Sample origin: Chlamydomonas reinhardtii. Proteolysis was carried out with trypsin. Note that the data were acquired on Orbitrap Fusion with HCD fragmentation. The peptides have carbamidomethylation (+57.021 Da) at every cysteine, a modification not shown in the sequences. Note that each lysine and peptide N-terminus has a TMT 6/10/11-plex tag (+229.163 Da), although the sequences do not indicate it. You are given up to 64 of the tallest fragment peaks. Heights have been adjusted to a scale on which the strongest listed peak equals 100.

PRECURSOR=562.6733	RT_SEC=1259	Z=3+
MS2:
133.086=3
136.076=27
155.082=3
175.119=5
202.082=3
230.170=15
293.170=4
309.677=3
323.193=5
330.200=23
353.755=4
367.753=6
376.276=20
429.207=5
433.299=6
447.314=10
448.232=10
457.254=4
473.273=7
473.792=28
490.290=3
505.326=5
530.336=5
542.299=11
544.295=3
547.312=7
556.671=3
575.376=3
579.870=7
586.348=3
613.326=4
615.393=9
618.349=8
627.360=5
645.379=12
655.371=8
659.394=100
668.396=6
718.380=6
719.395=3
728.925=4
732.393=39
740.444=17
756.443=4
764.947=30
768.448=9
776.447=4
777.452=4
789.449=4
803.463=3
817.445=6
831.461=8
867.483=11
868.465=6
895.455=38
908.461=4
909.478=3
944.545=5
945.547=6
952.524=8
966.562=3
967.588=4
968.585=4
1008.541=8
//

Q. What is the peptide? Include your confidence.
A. FKPDLVAPGQR - very likely, 95%

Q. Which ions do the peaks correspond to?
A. 473.792 (b4²⁺) | 740.444 (y7) | 230.170 (tag ion) | 615.393 (b7²⁺) | 952.524 (y9) | 579.870 (b6²⁺) | 367.753 (b2²⁺) | 530.336 (b5²⁺) | 175.119 (y1) | 627.360 (y6) | 457.254 (y4) | 556.671 (parent-H2O³⁺)

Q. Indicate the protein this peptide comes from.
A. Peptidase S8/S53 domain-containing protein (CHLRE_09g406700v5, A0A2K3DFC3), residues 904 to 914.